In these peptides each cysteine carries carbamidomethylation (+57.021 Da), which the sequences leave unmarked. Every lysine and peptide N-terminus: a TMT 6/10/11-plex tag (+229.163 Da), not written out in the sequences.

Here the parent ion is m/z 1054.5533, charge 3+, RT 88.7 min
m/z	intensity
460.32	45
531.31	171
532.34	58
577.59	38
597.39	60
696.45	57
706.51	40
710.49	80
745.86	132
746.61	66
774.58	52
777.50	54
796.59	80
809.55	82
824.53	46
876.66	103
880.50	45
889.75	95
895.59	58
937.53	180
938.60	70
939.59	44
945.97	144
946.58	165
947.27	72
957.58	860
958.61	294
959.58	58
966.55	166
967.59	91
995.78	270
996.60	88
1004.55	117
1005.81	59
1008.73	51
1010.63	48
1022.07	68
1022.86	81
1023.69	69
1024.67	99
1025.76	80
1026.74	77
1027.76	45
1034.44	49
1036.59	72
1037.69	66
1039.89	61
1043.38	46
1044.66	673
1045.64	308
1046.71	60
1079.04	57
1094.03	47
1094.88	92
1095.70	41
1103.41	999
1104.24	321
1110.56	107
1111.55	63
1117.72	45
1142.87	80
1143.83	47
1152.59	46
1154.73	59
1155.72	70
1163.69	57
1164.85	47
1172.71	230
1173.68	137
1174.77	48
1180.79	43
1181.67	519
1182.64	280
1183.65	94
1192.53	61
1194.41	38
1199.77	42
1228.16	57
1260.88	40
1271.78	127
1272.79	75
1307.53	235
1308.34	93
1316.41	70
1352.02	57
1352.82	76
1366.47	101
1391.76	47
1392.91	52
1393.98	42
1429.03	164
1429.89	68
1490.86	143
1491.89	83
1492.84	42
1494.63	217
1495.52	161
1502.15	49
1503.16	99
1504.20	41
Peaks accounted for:
460.32: y_4+
957.58: y_9+
1044.66: y_10+
1172.71: y_11+
1271.78: y_12+
696.45: b_4+
824.53: b_5+
895.59: b_6+
966.55: b_7+
1110.56: b_9+
1181.67: b_10+
1391.76: b_12+
1490.86: b_13+
796.59: b_14++
889.75: b_16++
945.97: b_17++
995.78: b_18++
1103.41: b_20++
1494.63: b_28++
1154.73: y_11-H2O+
1155.72: y_11-NH3+
1163.69: b_10-H2O+
1142.87: b_21-H2O++
1429.03: b_27-H2O++
531.31: y_5+ or b_3-H2O+
1307.53: y_26++ or b_24-H2O++
958.61: y_9+ isotope
967.59: b_7+ isotope
1045.64: y_10+ isotope
1111.55: b_9+ isotope
1164.85: b_10-H2O+ isotope
1173.68: y_11+ isotope
1182.64: b_10+ isotope
1272.79: y_12+ isotope
1491.89: b_13+ isotope
Peptide: MMGFQAAGSAPLVTGEIVQSPDTIATAIR
Estimated confidence: 99%
Other contenders: n/a
Modifications: only the fixed ones | Chemical formula: C135[13C]4H230N35[15N]O43S2 | Monoisotopic mass: 3160.6463 Da | Error: -2.6 ppm | Cleavages seen: 16 of 28 | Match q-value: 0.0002 | Organism: Synechococcus elongatus | Measured neutral mass: 3160.638 Da | Order not shown by the fragments: M1-F4, G8-S9, P11-L12, G15-E16, P21-A25, T26-I28

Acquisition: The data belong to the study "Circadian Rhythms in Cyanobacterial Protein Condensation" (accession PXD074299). The biological source of the sample is Synechococcus elongatus PCC 7942 = FACHB-805. Sample details: strain: PCC 7942; time: dawn; extract: soluble supernatant fraction. The proteins underwent trypsin digestion. Precursors were fragmented using CID; instrument: Orbitrap Fusion Lumos. Fragment m/z values are accurate only to about 0.5.